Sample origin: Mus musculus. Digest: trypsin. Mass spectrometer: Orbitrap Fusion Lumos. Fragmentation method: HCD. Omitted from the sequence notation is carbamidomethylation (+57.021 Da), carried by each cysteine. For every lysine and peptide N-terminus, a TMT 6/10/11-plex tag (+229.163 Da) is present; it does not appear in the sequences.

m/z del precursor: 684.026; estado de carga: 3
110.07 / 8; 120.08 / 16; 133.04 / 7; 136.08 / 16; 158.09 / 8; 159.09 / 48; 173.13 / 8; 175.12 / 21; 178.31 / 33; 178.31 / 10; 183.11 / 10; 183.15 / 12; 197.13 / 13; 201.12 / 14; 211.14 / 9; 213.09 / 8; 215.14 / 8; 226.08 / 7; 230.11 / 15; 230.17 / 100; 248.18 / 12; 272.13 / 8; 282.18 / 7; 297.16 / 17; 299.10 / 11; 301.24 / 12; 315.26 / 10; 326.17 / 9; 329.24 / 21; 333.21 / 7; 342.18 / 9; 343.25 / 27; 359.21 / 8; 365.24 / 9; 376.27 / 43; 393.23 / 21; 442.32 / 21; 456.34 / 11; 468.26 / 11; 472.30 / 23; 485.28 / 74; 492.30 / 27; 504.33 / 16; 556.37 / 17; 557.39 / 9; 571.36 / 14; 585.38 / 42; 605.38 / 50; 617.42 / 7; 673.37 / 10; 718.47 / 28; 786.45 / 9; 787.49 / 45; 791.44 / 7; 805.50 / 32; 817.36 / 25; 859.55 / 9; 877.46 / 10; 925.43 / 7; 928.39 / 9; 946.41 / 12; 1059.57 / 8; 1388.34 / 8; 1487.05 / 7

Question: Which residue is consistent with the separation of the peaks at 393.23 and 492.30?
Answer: The spacing comes out at 99.07. That corresponds to valine (V), residue mass 99.07.

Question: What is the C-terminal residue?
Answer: Arginine, i.e. R.

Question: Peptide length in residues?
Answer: Its length is 15 residues.

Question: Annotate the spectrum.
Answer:
y1 +R: 175.12
y4 +PVN: 485.28
y7 +GCD: 817.36
y8 +E: 946.41
b1 +Y: 393.23
b2 +V: 492.30
b3 +L: 605.38
b4 +L: 718.47
b5 +S: 805.50
y1-17: 158.09
y2-17: 272.13
y4-17: 468.26
y8-18: 928.39
b5-18: 787.49
a1: 365.24
imm C(cam): 133.04
imm Y: 136.08
imm W: 159.09
tag ion: 230.17

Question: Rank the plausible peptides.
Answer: YVLLSIWEGCDPVNR, 0.99

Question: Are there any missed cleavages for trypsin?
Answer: No.